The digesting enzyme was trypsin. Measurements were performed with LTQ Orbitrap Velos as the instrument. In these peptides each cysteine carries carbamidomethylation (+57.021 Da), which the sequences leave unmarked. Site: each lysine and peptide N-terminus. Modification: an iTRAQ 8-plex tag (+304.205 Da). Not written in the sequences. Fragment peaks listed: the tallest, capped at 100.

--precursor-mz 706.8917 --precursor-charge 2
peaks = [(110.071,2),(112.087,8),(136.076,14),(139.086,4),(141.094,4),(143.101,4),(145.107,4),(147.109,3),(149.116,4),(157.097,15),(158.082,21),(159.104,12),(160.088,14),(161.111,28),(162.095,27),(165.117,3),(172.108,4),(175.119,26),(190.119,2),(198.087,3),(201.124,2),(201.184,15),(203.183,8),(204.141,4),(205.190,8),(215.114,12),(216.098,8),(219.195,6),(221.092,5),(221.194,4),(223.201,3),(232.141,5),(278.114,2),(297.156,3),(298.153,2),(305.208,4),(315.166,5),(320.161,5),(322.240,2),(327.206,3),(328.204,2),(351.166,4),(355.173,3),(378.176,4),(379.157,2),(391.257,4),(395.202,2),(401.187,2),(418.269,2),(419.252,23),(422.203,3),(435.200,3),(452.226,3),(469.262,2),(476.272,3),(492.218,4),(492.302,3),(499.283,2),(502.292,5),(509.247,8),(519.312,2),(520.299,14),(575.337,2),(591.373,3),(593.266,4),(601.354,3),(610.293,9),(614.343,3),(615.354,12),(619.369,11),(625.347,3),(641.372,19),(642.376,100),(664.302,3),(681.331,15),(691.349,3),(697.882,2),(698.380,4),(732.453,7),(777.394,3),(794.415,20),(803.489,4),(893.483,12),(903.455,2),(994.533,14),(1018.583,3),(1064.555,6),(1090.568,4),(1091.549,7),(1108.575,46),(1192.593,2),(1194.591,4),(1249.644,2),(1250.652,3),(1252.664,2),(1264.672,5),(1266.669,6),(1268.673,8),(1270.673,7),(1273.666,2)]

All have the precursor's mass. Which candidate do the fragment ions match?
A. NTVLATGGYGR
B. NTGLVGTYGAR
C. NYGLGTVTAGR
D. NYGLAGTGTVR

A
Count the b and y ions that match: 16 for A, 5 for B, 4 for C and 3 for D.

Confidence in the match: 0.99
Assignments:
175.119,y1
419.252,b1
794.415,y8
681.331,y7
136.076,immonium Y
994.533,y10
520.299,b2
893.483,y9
215.114,y2-NH3
619.369,b3
610.293,y6
216.098,int TGG
112.087,immonium R-NH3
509.247,y5
732.453,b4
232.141,y2
502.292,b2-H2O
803.489,b5
378.176,y3-NH3
391.257,a1
593.266,y6-NH3
492.218,y5-NH3
698.380,precursor-NH3^2
492.302,a2
601.354,b3-H2O
664.302,y7-NH3
1018.583,b8
591.373,a3
452.226,y4
435.200,y4-NH3
777.394,y8-NH3
198.087,int TGG-H2O
395.202,y3
278.114,int GGY
697.882,precursor-H2O^2